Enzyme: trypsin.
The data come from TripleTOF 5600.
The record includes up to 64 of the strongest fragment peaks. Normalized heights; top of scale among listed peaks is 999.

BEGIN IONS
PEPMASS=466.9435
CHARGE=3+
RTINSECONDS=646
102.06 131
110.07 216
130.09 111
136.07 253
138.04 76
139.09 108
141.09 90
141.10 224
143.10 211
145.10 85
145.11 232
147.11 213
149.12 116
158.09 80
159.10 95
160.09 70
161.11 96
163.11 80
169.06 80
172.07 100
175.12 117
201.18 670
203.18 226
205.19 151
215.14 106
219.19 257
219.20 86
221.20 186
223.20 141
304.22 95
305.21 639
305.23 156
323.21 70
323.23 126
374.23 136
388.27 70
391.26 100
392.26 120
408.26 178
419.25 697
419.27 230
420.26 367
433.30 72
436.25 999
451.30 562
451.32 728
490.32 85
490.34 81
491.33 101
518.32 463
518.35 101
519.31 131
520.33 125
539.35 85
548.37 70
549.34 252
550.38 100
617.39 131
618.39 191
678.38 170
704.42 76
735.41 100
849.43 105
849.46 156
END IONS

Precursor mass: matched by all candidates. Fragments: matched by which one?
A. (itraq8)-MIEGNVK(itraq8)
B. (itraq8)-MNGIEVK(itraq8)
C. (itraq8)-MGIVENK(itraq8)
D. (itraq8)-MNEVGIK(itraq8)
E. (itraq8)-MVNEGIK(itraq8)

The answer is (itraq8)-MIEGNVK(itraq8), option A. Compare the matched b and y ions: 7 for A, 4 for B, 2 for C, 2 for D and 2 for E.

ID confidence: confident
Labelled peaks: 102.06 = imm(E), 408.26 = a1+, 436.25 = b1+, 451.32 = y1+, 549.34 = b2+, 550.38 = y2+, 678.38 = b3+, 704.42 = y4-NH3+, 735.41 = b4+, 849.46 = b5+